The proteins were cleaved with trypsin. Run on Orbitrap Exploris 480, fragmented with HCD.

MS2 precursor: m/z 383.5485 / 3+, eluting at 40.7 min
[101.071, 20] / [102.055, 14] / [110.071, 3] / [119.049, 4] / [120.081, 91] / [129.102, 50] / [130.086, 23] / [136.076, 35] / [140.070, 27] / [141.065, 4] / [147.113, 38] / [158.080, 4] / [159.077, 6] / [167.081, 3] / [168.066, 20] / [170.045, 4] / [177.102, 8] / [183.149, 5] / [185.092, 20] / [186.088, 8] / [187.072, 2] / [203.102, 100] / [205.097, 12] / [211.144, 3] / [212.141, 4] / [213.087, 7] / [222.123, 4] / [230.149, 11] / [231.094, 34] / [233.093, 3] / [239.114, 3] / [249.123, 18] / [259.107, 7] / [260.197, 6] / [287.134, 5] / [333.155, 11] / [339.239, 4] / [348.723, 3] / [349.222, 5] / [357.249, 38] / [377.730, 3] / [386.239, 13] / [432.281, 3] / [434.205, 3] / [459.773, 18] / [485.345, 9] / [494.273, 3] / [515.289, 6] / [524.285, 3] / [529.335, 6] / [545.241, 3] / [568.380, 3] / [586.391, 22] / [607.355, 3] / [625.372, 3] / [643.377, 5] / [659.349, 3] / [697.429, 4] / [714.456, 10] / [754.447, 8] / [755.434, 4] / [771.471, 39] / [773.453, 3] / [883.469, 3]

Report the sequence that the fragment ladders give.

The precursor, m/z 383.5485 with charge state 3+, has neutral mass 1147.624 Da.

y-ion series, C-terminus onward, starting at 19.018 (water plus a proton):
y1 147.113: +128.095 = K
y2 260.197: +113.084 = L/I
y3 357.249: +97.052 = P
y4 485.345: +128.096 = K
y5 586.391: +101.046 = T
y6 714.456: +128.065 = Q
y7 771.471: +57.015 = G
Beyond the last y ion, up to the whole peptide (MH+): 377.16 = an unread stretch

What the steps support is {377.16}GQTKPLK; they leave the rest open. Read L as L or I.

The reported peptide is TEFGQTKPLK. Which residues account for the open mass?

- TEF: calculated 377.159, observed 377.16
Total: 1147.624 Da calculated, 1147.624 Da from the precursor.

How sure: secure, 99%
Assignments:
101.071	immonium Q
102.055	immonium E
120.081	immonium F
129.102	y1-H2O
130.086	y1-NH3
147.113	y1
177.102	FG-CO internal
183.149	PL-CO internal
186.088	GQ internal
203.102	a2
205.097	FG internal
211.144	PL internal
212.141	TK-H2O internal
213.087	b2-H2O
230.149	TK internal
231.094	b2
260.197	y2
287.134	GQT internal
333.155	FGQ internal
339.239	y3-H2O
348.723	y6-H2O++
357.249	y3
377.730	y7-NH3++
386.239	y7++
434.205	FGQT internal
459.773	y8++
485.345	y4
515.289	y9-H2O++
568.380	y5-H2O
586.391	y5
697.429	y6-NH3
714.456	y6
754.447	y7-NH3
771.471	y7